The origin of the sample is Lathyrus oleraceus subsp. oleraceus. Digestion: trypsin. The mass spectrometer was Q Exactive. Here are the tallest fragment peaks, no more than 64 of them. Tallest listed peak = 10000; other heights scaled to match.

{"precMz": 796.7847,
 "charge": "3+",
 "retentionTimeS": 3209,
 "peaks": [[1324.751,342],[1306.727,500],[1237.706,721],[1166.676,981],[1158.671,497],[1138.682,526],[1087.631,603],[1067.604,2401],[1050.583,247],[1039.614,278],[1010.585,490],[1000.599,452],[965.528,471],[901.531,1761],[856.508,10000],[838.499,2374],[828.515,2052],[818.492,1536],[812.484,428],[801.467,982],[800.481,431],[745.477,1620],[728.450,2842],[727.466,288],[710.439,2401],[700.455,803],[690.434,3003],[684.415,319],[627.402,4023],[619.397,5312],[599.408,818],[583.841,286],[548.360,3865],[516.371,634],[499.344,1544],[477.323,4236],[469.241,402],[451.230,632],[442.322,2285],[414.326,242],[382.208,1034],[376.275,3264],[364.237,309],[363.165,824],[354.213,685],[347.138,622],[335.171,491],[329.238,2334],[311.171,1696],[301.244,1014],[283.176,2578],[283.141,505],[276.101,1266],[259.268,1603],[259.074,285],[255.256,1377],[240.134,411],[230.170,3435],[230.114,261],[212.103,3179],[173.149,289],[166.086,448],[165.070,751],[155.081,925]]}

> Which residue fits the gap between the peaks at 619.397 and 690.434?
The peaks are 71.037 apart, matching alanine (A) with residue mass 71.037.

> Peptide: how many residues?
20 residues.

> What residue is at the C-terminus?
The residue is lysine (K).

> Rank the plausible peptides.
{"[TMT6plex]-VLGQTQPGGVASVM[Oxidation]QAAATK[TMT6plex]": "secure"}

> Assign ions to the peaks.
int(PG) (155.08), int(PGG) (212.10), int(QT) (230.11), whole tag (230.17), int(M[Oxidation]Q) (276.10), int(QPG) (283.14), a1 (301.24), int(PGGV) (311.17), b1 (329.24), int(M[Oxidation]QA) (347.14), y1 (376.28), int(PGGVA) (382.21), a2 (414.33), b2 (442.32), int(PGGVAS) (469.24), y2 (477.32), b3 (499.34), y3 (548.36), a4 (599.41), y4 (619.40), b4 (627.40), y5 (690.43), a5 (700.46), b5-H2O (710.44), b5 (728.45), y6-H2O (800.48), y6-NH3 (801.47), y6 (818.49), a6 (828.52), b6-H2O (838.50), b6 (856.51), y7-CH4SO (901.53), y7 (965.53), y8-CH4SO (1000.60), b8 (1010.59), a9 (1039.61), b9-NH3 (1050.58), b9 (1067.60), y9-CH4SO (1087.63), a10 (1138.68), y10-CH4SO (1158.67), b10 (1166.68), b11 (1237.71), b12-H2O (1306.73), b12 (1324.75)

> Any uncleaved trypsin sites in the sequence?
No missed sites.

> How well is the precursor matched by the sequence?
We calculate m/z 796.7822, so the error is +3.1 ppm.

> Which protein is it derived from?
SMP domain-containing protein (KIW84_065611, A0A9D4WDI4, Pisum sativum), residues 47 to 66.

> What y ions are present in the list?
y1, y2, y3, y4, y5, y6 and y7.